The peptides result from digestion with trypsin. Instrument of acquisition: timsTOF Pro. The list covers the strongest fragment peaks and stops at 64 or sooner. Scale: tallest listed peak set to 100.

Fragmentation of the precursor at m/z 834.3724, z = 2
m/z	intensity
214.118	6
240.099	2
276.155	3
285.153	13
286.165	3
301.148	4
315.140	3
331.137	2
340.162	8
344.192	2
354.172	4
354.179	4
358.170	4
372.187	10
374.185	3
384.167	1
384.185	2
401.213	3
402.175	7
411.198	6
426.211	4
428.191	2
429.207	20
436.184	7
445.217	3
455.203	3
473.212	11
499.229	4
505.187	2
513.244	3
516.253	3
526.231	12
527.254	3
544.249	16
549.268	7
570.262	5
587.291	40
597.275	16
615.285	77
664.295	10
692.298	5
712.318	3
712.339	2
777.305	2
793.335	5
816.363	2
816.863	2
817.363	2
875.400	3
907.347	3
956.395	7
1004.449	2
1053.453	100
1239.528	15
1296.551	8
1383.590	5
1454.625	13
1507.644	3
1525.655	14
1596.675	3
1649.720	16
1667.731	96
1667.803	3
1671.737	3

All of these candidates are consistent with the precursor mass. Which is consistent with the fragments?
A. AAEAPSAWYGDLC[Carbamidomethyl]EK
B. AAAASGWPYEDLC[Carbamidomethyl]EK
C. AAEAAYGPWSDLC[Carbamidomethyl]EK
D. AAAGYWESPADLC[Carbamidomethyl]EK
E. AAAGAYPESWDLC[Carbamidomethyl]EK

The answer is B, AAAASGWPYEDLC[Carbamidomethyl]EK. Matched b and y ions stand at 8 for A, 22 for B, 7 for C, 9 for D and 9 for E.

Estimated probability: 0.99
Interpreted peaks: 276.155 is y2, 436.184 is y3, 549.268 is y4, 664.295 is y5, 793.335 is y6, 956.395 is y7, 1053.453 is y8, 1239.528 is y9, 1296.551 is y10, 1383.590 is y11, 692.298 is y11^2, 1454.625 is y12, 1525.655 is y13, 1596.675 is y14, 214.118 is b3, 285.153 is b4, 372.187 is b5, 429.207 is b6, 615.285 is b7, 712.339 is b8, 875.400 is b9, 1004.449 is b10, 1507.644 is y13-H2O, 354.179 is b5-H2O, 411.198 is b6-H2O, 597.275 is b7-H2O, 344.192 is a5, 401.213 is a6, 587.291 is a7, 1667.731 is precursor, 301.148 is internal AAAS, 331.137 is internal SGW, 402.175 is internal ASGW, 428.191 is internal SGWP, 505.187 is internal PYED